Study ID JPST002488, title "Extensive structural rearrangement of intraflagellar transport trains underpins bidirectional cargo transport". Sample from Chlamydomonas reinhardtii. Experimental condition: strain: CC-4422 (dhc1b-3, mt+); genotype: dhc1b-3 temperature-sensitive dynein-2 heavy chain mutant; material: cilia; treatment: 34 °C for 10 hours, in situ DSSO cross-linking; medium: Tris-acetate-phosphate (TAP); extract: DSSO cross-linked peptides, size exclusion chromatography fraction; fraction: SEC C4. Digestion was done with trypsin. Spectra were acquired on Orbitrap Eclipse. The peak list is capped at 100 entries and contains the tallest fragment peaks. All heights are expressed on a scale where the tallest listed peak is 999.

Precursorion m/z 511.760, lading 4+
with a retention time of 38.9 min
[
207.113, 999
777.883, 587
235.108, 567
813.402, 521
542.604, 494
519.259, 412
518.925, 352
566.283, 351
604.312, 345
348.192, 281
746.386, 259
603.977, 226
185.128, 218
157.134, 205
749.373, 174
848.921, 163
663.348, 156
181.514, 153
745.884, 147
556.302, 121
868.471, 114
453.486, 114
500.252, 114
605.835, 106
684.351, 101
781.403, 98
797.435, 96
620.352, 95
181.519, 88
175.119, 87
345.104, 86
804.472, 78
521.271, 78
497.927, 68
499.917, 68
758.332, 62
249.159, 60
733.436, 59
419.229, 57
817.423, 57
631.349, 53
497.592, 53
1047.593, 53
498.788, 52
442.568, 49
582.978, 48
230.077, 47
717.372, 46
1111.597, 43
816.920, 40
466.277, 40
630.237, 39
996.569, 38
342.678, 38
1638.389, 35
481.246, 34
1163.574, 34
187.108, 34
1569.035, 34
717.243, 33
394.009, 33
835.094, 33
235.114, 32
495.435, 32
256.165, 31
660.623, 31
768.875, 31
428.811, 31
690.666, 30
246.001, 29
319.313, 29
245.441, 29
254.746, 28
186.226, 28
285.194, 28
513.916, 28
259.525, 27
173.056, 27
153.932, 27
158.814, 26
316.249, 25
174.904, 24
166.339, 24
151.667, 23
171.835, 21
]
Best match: AYLAAGGDDVDKAIAM(+15.99)YKR, high, 99%
PTMs: oxidation on M16; Formula: C89H142N24O29S; Calculated monoisotopic mass: 2043.0095 Da; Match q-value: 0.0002; From protein: Intraflagellar transport protein 172 (IFT172, Q5DM57); Protein positions: 997-1015; Precursor neutral mass: 2043.011 Da
Fragment matches:
175.119 y1
466.277 y3
684.351 y5
342.678 y5^2
797.435 y6
868.471 y7
996.569 y8
498.788 y8^2
1111.597 y9
556.302 y9^2
605.835 y10^2
663.348 y11^2
442.568 y11^3
749.373 y13^2
499.917 y13^3
777.883 y14^2
518.925 y14^3
813.402 y15^2
542.604 y15^3
848.921 y16^2
566.283 y16^3
603.977 y17^3
235.108 b2
348.192 b3
419.229 b4
604.312 b7
620.352 y5-CH4SO
733.436 y6-CH4SO
804.472 y7-CH4SO
1047.593 y9-CH4SO
631.349 y11-CH4SO^2
717.372 y13-CH4SO^2
745.884 y14-CH4SO^2
768.875 y14-H2O^2
781.403 y15-CH4SO^2
816.920 y16-CH4SO^2
207.113 a2
157.134 int. LA-CO
173.056 int. GD
185.128 int. LA
230.077 int. GGD
256.165 int. LAA
345.104 int. GGDD
500.252 y13^3 13C
519.259 y14^3 13C
746.386 y14-CH4SO^2 13C
817.423 y16-CH4SO^2 13C